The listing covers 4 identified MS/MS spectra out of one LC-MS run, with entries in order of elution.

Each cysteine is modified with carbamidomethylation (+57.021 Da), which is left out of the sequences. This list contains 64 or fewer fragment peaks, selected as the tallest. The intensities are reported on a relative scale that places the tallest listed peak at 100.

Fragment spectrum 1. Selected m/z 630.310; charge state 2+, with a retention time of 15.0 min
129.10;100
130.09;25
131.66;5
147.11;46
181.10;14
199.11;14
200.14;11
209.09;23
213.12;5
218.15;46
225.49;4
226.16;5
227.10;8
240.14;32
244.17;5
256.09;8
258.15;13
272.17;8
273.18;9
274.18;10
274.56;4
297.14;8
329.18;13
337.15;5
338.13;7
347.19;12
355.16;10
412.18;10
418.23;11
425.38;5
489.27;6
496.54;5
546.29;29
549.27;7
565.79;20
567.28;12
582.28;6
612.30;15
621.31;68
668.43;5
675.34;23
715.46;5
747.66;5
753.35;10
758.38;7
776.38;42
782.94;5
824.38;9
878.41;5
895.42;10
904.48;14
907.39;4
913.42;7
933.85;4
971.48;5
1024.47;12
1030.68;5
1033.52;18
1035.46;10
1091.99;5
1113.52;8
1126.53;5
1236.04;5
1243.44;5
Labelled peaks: 147.11 y1 +K, 218.15 y2 +A, 347.19 y3 +E, 418.23 y4 +A, 489.27 y5 +A, 546.29 y6 +G, 675.34 y7 +E, 776.38 y8 +T, 904.48 y9 +K, 1033.52 y10 +E, 565.79 y11++ +P, 227.10 b2 +EP, 913.42 b9, 1113.52 b11 +EA, 129.10 y1-H2O, 130.09 y1-NH3, 200.14 y2-H2O, 329.18 y3-H2O, 758.38 y8-H2O, 209.09 b2-H2O, 338.13 b3-H2O, 567.28 b5-H2O, 753.35 b7-H2O, 824.38 b8-H2O, 895.42 b9-H2O, 1024.47 b10-H2O, 199.11 a2, 621.31 p-H2O++, 240.14 internal EK-H2O, 258.15 internal EK
Proposed peptides:
1) EPEKTEGAAEAK: confident, 99%
Intensity explained: 75%
Residues the ladder does not order: none

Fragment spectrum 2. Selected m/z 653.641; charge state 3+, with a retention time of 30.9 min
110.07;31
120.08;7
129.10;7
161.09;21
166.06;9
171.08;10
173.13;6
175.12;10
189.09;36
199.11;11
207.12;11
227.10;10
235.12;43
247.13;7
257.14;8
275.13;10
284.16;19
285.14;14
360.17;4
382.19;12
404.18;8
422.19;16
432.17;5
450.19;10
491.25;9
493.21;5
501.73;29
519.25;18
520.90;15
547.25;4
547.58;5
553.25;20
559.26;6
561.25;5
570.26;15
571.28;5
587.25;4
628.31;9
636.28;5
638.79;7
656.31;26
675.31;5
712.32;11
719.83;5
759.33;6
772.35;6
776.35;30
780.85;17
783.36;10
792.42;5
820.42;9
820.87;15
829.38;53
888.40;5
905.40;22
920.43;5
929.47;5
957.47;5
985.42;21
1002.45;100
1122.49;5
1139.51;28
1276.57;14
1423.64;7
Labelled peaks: 432.17 y4, 675.31 y6 +SR, 776.35 y7 +T, 905.40 y8 +E, 1002.45 y9 +P, 501.73 y9++, 1139.51 y10 +H, 570.26 y10++, 1276.57 y11 +H, 638.79 y11++, 1423.64 y12 +F, 712.32 y12++, 780.85 y13++ +H, 829.38 y14++ +P, 553.25 y14+++, 189.09 b2 +TS, 820.42 b7, 957.47 b8 +H, 759.33 y7-NH3, 985.42 y9-NH3, 493.21 y9-NH3++, 1122.49 y10-NH3, 561.25 y10-H2O++, 820.87 y14-NH3++, 920.43 y16-H2O++, 171.08 b2-H2O, 284.16 b3-H2O, 161.09 a2, 792.42 a7, 929.47 a8, 199.11 internal PE-CO, 207.12 internal PH-CO, 227.10 internal PE, 235.12 internal PH, 247.13 internal HH-CO, 257.14 internal HF-CO, 275.13 internal HH, 285.14 internal HF, 382.19 internal PHF, 422.19 internal HFH, 519.25 internal PHFH, 559.26 internal HFHH, 571.28 internal PETSR, 656.31 internal PHFHH, 110.07 imm(H), 120.08 imm(F)
Proposed peptides:
1) TSLPHFHHPETSRPDSN: confident, 99%
Intensity explained: 85%
Residues the ladder does not order: T1-S2, S12-R13, P14-N17

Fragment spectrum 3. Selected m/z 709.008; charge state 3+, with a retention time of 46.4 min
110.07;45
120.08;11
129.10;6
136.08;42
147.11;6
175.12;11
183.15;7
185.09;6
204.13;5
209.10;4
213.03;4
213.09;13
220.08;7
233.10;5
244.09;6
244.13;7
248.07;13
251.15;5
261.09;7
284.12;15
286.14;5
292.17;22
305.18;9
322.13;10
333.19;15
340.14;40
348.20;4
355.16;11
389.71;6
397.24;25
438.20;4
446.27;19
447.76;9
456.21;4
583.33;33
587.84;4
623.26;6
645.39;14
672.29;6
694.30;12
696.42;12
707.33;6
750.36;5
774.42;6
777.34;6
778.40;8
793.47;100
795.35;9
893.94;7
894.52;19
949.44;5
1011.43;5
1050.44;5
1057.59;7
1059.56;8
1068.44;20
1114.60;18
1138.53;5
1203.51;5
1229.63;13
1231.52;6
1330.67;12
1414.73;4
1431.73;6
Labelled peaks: 175.12 y1 +R, 333.19 y3 +SA, 446.27 y4 +I, 583.33 y5 +H, 292.17 y5++, 696.42 y6 +L, 793.47 y7 +P, 397.24 y7++, 894.52 y8 +T, 447.76 y8++, 1057.59 y9 +Y, 1114.60 y10 +G, 1229.63 y11 +N(deam), 1330.67 y12 +T, 1431.73 y13 +T, 340.14 b3 +MAH, 623.26 b6 +PDA, 694.30 b7 +A, 795.35 b8 +T, 1011.43 b10 +TN(deam), 1068.44 b11 +G, 778.40 y15-H2O++, 322.13 b3-H2O, 777.34 b8-H2O, 185.09 internal PD-CO, 209.10 internal AH, 213.09 internal PD, 244.13 internal AAT, 251.15 internal LH, 284.12 internal PDA, 348.20 internal PLH, 355.16 internal PDAA, 456.21 internal PDAAT, 110.07 imm(H), 136.08 imm(Y)
Proposed peptides:
1) MAHPDAATTN(deam)GYTPLHISAR: confident, 99%
Intensity explained: 76%
Residues the ladder does not order: M1-H3, P4-A6, S18-A19

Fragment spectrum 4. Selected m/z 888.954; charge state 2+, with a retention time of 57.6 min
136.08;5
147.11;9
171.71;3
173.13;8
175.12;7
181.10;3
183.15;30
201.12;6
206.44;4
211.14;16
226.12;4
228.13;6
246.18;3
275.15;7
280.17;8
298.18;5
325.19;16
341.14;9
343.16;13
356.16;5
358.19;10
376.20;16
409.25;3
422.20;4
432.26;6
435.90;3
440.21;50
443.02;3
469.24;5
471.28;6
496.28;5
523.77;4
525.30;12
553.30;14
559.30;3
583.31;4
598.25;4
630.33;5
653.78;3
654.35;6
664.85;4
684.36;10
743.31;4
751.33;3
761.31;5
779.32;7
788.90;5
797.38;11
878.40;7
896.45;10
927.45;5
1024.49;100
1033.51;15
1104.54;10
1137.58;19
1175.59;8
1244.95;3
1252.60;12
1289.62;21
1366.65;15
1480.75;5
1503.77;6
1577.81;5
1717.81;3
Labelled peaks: 147.11 y1 +K, 246.18 y2 +V, 409.25 y3 +Y, 496.28 y4 +S, 583.31 y5 +S, 684.36 y6 +T, 927.45 y9 +GAD, 1024.49 y10 +P, 1137.58 y11 +L, 1252.60 y12 +D, 1366.65 y13 +N, 788.90 y15++ +PI, 201.12 b2 +VT, 298.18 b3 +P, 525.30 b5 +IN, 280.17 b3-H2O, 173.13 a2, 226.12 internal PGA, 325.19 internal PIN, 341.14 internal PGAD, 343.16 internal IND, 440.21 internal PIND, 553.30 internal PINDL, 136.08 imm(Y)
Proposed peptides:
1) VTPINDLPGADTSSYVK: confident, 99%
Intensity explained: 54%
Residues the ladder does not order: V1-T2, G9-D11

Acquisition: Source organism: Homo sapiens. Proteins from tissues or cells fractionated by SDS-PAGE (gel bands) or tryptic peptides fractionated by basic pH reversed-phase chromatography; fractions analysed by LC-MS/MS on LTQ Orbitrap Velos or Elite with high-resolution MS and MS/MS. Fragmentation used: HCD.